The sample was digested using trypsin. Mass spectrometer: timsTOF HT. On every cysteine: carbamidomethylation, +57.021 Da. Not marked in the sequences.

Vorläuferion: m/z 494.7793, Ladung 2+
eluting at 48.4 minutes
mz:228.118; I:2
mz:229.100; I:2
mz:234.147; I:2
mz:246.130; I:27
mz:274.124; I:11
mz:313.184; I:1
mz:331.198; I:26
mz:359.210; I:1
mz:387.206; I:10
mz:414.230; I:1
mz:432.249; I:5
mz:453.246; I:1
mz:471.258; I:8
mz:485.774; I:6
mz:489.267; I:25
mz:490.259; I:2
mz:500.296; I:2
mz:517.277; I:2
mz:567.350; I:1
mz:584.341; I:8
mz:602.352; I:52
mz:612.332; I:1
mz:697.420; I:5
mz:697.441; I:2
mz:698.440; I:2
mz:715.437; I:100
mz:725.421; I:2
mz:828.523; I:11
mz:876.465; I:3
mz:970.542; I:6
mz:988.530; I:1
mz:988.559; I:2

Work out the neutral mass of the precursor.
In daltons, 987.544, from (m/z − 1.00728) × 2.

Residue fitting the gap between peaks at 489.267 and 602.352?
They sit 113.085 apart, and that matches leucine or isoleucine (L/I) (residue mass 113.084).

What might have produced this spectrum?
CIILGTPSK
Confidence: 99%

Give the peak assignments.
234.15 is y2, 246.13 is a2, 274.12 is b2, 313.18 is y3-H2O, 331.20 is y3, 359.21 is a3, 387.21 is b3, 414.23 is y4-H2O, 432.25 is y4, 471.26 is y5-H2O, 485.77 is precursor-H2O^2+, 489.27 is y5, 500.30 is b4, 584.34 is y6-H2O, 602.35 is y6, 697.42 is y7-H2O, 715.44 is y7, 828.52 is y8, 988.56 is precursor